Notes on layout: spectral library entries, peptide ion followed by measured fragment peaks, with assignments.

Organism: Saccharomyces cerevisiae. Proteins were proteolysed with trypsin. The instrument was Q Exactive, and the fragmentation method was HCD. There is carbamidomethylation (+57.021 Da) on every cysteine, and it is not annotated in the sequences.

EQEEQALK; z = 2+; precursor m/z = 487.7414
• 70.066 Th, 14.1
• 72.081 Th, 43.8
• 84.045 Th, 69.1 <imm(E-H2O)>
• 84.081 Th, 44.3 <imm(K-NH3)>
• 86.097 Th, 49.0 <imm(L/I)>
• 101.071 Th, 18.5 <imm(Q)>
• 102.055 Th, 34.4 <a1+>
• 129.066 Th, 51.9
• 129.102 Th, 60.7 <y1-H2O+>
• 130.086 Th, 50.9 <y1-NH3+>
• 147.076 Th, 10.2
• 147.112 Th, 100.0 <y1+>
• 167.093 Th, 21.2
• 185.165 Th, 8.8
• 195.075 Th, 14.5
• 200.103 Th, 11.5 <internal-QA>
• 212.102 Th, 23.5
• 215.138 Th, 22.2
• 223.071 Th, 9.4
• 240.097 Th, 50.5 <b2-H2O+>
• 241.081 Th, 19.0 <b2-NH3+>
• 246.181 Th, 34.2
• 258.107 Th, 10.4 <b2+>
• 260.196 Th, 24.1 <y2+>
• 331.233 Th, 22.2 <y3+>
• 352.112 Th, 11.7
• 358.700 Th, 9.9
• 369.139 Th, 15.7 <b3-H2O+>
• 442.267 Th, 11.1 <y4-NH3+>
• 459.291 Th, 9.7 <y4+>
• 533.266 Th, 38.7
• 571.333 Th, 9.3
• 588.334 Th, 13.9 <y5+>
• 599.325 Th, 16.8
• 700.369 Th, 16.8
• 716.394 Th, 10.7
• 717.376 Th, 24.2 <y6+>
• 728.367 Th, 66.3
• 732.364 Th, 10.3
• 827.436 Th, 11.1
Probability: 0.99

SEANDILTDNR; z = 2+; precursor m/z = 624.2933
• 87.055 Th, 11.6 <imm(N)>
• 102.055 Th, 16.9 <imm(E)>
• 129.102 Th, 21.4
• 136.075 Th, 10.0
• 147.112 Th, 22.0
• 154.049 Th, 17.1
• 156.077 Th, 39.3
• 171.076 Th, 16.0
• 175.118 Th, 12.8 <y1+>
• 183.077 Th, 13.7
• 187.070 Th, 7.4
• 189.086 Th, 68.1 <a2+>
• 199.071 Th, 14.5 <b2-H2O+>
• 217.081 Th, 91.9 <b2+>
• 239.095 Th, 16.3
• 242.147 Th, 13.7
• 249.158 Th, 7.4
• 259.105 Th, 13.9
• 269.161 Th, 13.6
• 270.109 Th, 26.4 <b3-H2O+>
• 288.118 Th, 21.7 <b3+>
• 289.160 Th, 86.1 <y2+>
• 301.113 Th, 36.7 <internal-AND>
• 355.234 Th, 14.6
• 399.148 Th, 7.5
• 404.187 Th, 15.9 <y3+>
• 500.157 Th, 14.1 <b5-NH3+>
• 505.237 Th, 42.1 <y4+>
• 517.185 Th, 13.5 <b5+>
• 604.319 Th, 17.8
• 606.368 Th, 7.9
• 607.360 Th, 14.1
• 618.313 Th, 100.0 <y5+>
• 718.381 Th, 27.5
• 731.408 Th, 45.5 <y6+>
• 760.409 Th, 17.8
• 831.441 Th, 17.9
• 846.420 Th, 33.2 <y7+>
• 960.498 Th, 28.6
• 1031.506 Th, 38.6 <y9+>
Probability: 0.99

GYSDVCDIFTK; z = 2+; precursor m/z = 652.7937
• 120.080 Th, 10.3 <imm(F)>
• 129.102 Th, 17.1 <y1-H2O+>
• 130.085 Th, 11.8 <y1-NH3+>
• 136.076 Th, 68.2 <imm(Y)>
• 143.117 Th, 6.6
• 147.112 Th, 27.2 <y1+>
• 157.133 Th, 14.0
• 173.091 Th, 7.5
• 173.128 Th, 8.6
• 175.117 Th, 6.9
• 185.130 Th, 6.7
• 185.165 Th, 27.7
• 193.097 Th, 100.0 <a2+>
• 197.127 Th, 5.1
• 201.087 Th, 13.4
• 201.123 Th, 4.5
• 203.066 Th, 5.9 <internal-SD>
• 211.143 Th, 5.8
• 213.160 Th, 8.9
• 215.137 Th, 5.8
• 221.092 Th, 24.4 <b2+>
• 248.161 Th, 12.4 <y2+>
• 260.196 Th, 7.4
• 276.063 Th, 7.4 <internal-CD>
• 286.136 Th, 5.1
• 389.149 Th, 8.0 <internal-CDI>
• 395.228 Th, 19.1 <y3+>
• 405.138 Th, 5.6 <b4-H2O+>
• 470.334 Th, 10.3
• 508.308 Th, 10.8 <y4+>
• 577.185 Th, 5.4
• 623.332 Th, 8.1 <y5+>
• 662.328 Th, 4.3
• 783.374 Th, 26.8 <y6+>
• 830.464 Th, 4.9
• 882.432 Th, 10.4 <y7+>
• 883.425 Th, 4.5
• 997.463 Th, 7.9 <y8+>
• 1084.498 Th, 19.3 <y9+>
• 1085.487 Th, 10.0
Probability: 0.99

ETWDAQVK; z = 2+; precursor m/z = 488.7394
• 70.066 Th, 7.3
• 72.081 Th, 6.8 <imm(V)>
• 74.061 Th, 9.0 <imm(T)>
• 84.044 Th, 9.8 <imm(E-H2O)>
• 84.081 Th, 13.1 <imm(K-NH3)>
• 86.096 Th, 21.6
• 101.071 Th, 15.0 <imm(Q)>
• 102.055 Th, 8.9 <a1+>
• 120.081 Th, 8.0
• 129.102 Th, 16.8 <y1-H2O+>
• 130.064 Th, 12.1
• 130.085 Th, 15.1 <y1-NH3+>
• 132.080 Th, 6.9
• 140.071 Th, 27.3
• 143.117 Th, 13.0
• 147.112 Th, 26.1 <y1+>
• 158.081 Th, 9.3
• 159.090 Th, 100.0 <imm(W)>
• 170.059 Th, 14.2
• 173.128 Th, 37.6
• 185.091 Th, 27.6
• 187.087 Th, 15.7
• 200.101 Th, 9.2
• 200.139 Th, 6.2 <internal-QV-CO>
• 201.123 Th, 11.1
• 203.101 Th, 15.3 <a2+>
• 213.087 Th, 14.4 <b2-H2O+>
• 228.135 Th, 9.3 <internal-QV>
• 246.182 Th, 19.0 <y2+>
• 285.085 Th, 7.9
• 302.112 Th, 10.0 <internal-WD>
• 315.130 Th, 16.1 <internal-DAQ>
• 357.209 Th, 7.6 <y3-NH3+>
• 365.180 Th, 35.6 <y6-NH3++>
• 374.235 Th, 5.9 <y3+>
• 381.155 Th, 6.7
• 445.277 Th, 31.5 <y4+>
• 514.196 Th, 6.7 <b4-H2O+>
• 560.305 Th, 46.3 <y5+>
• 746.385 Th, 17.8 <y6+>
Probability: 0.99

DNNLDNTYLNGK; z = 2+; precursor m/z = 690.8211
• 120.081 Th, 64.1
• 129.102 Th, 39.1 <y1-H2O+>
• 136.076 Th, 42.8 <imm(Y)>
• 143.081 Th, 13.2
• 147.112 Th, 27.9 <y1+>
• 150.055 Th, 15.5
• 171.148 Th, 13.6
• 175.118 Th, 35.0
• 185.055 Th, 12.7
• 204.135 Th, 46.5 <y2+>
• 212.067 Th, 26.3 <b2-H2O+>
• 215.137 Th, 79.3
• 216.095 Th, 13.4 <internal-NT>
• 228.135 Th, 36.6 <internal-NL>
• 230.076 Th, 100.0 <b2+>
• 243.133 Th, 66.2
• 256.128 Th, 12.6
• 301.148 Th, 29.1 <y3-NH3+>
• 318.177 Th, 67.9 <y3+>
• 327.093 Th, 13.3 <b3-NH3+>
• 344.121 Th, 37.7 <b3+>
• 390.208 Th, 14.4
• 431.259 Th, 34.5 <y4+>
• 472.285 Th, 15.5
• 537.276 Th, 32.1
• 594.327 Th, 29.6 <y5+>
• 672.401 Th, 13.1
• 751.322 Th, 15.2
• 752.373 Th, 45.4
• 795.406 Th, 26.3
• 809.420 Th, 14.0 <y7+>
• 838.375 Th, 52.0
• 839.365 Th, 13.6
• 847.381 Th, 13.9
• 924.426 Th, 46.2 <y8+>
• 1037.502 Th, 15.2
• 1051.462 Th, 14.8
• 1090.485 Th, 15.8
• 1138.504 Th, 41.8
• 1153.481 Th, 12.5
Probability: 0.99